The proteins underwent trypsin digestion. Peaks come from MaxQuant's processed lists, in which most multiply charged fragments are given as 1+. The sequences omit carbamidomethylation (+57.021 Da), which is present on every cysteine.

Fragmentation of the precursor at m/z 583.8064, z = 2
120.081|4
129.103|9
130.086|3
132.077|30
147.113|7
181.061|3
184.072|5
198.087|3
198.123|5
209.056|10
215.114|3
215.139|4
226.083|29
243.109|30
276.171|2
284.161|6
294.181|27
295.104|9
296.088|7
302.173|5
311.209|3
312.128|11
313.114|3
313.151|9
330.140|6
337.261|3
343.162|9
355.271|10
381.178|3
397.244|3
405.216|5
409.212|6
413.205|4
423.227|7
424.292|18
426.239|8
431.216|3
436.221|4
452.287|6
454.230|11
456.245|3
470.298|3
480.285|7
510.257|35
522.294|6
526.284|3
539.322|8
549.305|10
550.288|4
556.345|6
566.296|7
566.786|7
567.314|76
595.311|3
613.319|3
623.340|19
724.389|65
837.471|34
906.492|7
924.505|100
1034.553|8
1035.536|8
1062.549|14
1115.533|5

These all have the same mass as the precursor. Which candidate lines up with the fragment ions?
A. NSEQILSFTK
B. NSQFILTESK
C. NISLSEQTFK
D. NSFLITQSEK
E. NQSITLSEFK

Choice E, NQSITLSEFK.

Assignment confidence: secure, 99%
Matched peaks:
147.113,y1
294.181,y2
423.227,y3
510.257,y4
623.340,y5
724.389,y6
837.471,y7
924.505,y8
243.109,b2
330.140,b3
129.103,y1-H2O
130.086,y1-NH3
276.171,y2-H2O
405.216,y3-H2O
906.492,y8-H2O
1034.553,y9-H2O
1035.536,y9-NH3
226.083,b2-NH3
312.128,b3-H2O
313.114,b3-NH3
215.114,a2
215.139,internal-IT
284.161,internal-SIT-H2O
302.173,internal-SIT
431.216,internal-TLSE
120.081,imm F